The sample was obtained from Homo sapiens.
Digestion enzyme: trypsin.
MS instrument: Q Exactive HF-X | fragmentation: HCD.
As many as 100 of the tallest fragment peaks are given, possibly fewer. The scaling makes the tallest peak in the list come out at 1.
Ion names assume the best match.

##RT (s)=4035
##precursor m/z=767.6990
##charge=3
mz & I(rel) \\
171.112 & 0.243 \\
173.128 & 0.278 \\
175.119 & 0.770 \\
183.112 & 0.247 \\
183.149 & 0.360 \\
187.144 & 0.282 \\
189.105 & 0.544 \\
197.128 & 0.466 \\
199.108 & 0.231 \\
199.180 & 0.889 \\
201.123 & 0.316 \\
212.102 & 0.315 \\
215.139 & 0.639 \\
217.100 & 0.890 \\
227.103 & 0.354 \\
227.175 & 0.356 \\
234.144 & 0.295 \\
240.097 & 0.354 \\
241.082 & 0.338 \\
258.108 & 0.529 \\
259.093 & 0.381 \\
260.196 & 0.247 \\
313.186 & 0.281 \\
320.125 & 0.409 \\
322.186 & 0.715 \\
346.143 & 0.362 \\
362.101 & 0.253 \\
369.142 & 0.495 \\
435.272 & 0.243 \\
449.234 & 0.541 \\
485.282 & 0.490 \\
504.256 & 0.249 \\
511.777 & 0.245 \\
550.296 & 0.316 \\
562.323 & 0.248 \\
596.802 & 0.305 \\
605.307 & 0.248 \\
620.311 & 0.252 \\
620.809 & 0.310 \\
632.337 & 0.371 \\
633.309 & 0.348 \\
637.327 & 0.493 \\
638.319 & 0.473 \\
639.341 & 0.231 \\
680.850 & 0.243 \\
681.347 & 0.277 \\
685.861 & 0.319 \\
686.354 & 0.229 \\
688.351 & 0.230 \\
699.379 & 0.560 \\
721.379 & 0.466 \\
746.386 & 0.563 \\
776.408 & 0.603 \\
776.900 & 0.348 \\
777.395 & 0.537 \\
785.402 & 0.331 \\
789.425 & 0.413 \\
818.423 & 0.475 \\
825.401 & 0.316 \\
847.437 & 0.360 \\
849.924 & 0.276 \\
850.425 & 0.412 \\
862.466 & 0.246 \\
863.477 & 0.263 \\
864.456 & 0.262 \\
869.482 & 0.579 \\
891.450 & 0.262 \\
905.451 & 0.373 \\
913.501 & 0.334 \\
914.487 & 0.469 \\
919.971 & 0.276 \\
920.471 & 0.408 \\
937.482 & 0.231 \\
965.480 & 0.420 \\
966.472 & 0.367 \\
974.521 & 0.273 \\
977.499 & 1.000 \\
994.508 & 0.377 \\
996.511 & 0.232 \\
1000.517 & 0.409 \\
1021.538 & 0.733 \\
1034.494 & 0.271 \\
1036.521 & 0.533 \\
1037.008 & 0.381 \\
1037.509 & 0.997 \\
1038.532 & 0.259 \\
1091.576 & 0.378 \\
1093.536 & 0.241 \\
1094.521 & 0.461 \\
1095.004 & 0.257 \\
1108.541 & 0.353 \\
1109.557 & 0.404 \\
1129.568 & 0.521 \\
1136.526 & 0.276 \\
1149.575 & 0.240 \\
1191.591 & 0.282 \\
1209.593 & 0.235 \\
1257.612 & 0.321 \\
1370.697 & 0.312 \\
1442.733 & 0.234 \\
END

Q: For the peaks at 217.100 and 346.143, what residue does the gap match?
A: Observed 129.043, residue mass 129.043, matched to glutamate (E).

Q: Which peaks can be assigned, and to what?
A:
ion	m/z
y2+ +SK	234.144
y4+ +SQ	449.234
y5+ +L	562.323
y6+ +H	699.379
y8+ +GL	869.482
y9+ +M	1000.517
y10+ +E	1129.568
y11+ +Q	1257.612
y12+ +L	1370.697
y12++	685.861
y13++ +A	721.379
y14++ +Q	785.402
y15++ +E	849.924
y19++	1094.521
b2+ +IC	217.100
b3+ +E	346.143
b18++	1034.494
y11-H2O++	620.311
y11-NH3++	620.809
y14-H2O++	776.408
y14-NH3++	776.900
y16-NH3++	905.451
a2+	189.105
internal QAL	313.186
internal CEE	362.101
y14-NH3++ 13C	777.395
y15++ 13C	850.425

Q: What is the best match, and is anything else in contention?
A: ICEEQEQALQEMGLHLSQSK (99%)

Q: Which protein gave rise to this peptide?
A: RUN and FYVE domain-containing protein 1 (RUFY1, Q96T51), residues 602 to 621.